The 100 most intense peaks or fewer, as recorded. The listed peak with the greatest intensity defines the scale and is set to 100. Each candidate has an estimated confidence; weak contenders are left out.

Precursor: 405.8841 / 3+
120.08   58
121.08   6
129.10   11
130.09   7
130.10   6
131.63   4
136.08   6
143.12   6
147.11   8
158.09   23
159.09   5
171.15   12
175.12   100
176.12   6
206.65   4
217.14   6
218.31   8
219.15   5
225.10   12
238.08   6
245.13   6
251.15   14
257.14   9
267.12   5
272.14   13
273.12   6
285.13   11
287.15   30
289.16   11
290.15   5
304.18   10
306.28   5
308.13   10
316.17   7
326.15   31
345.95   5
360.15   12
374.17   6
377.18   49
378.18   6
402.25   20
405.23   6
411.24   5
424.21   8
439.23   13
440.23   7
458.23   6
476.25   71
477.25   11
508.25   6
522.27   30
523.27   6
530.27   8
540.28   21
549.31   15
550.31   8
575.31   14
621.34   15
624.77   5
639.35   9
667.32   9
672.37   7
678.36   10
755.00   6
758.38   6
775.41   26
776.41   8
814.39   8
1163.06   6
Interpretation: HFRPEFINR
ID confidence: 0.99
PTMs: none
Monoisotopic mass: 1214.6309 Da
Bond coverage: 7 of 8
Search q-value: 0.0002
Precursor neutral mass: 1214.630 Da
Order not fixed by the main ion series: H1-F2
Matched peaks:
m/z 175.12: y1
m/z 289.16: y2
m/z 402.25: y3
m/z 549.31: y4
m/z 678.36: y5
m/z 775.41: y6
m/z 285.13: b2
m/z 667.32: b5
m/z 814.39: b6
m/z 158.09: y1-NH3
m/z 272.14: y2-NH3
m/z 758.38: y6-NH3
m/z 424.21: b3-NH3
m/z 257.14: a2
m/z 374.17: int(PEF)
m/z 530.27: int(FRPE)
m/z 120.08: imm(F)
m/z 121.08: imm(F) iso1
m/z 176.12: y1 iso1
m/z 550.31: y4 iso1
m/z 776.41: y6 iso1

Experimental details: The study covers Candida albicans and Proteus mirabilis HI4320. Sample details: strain: HI4320; medium: KBM cell culture medium; treatment: none (unconditioned medium); time: 5 h. The protease here was trypsin. Measurements were performed with Q Exactive HF as the instrument.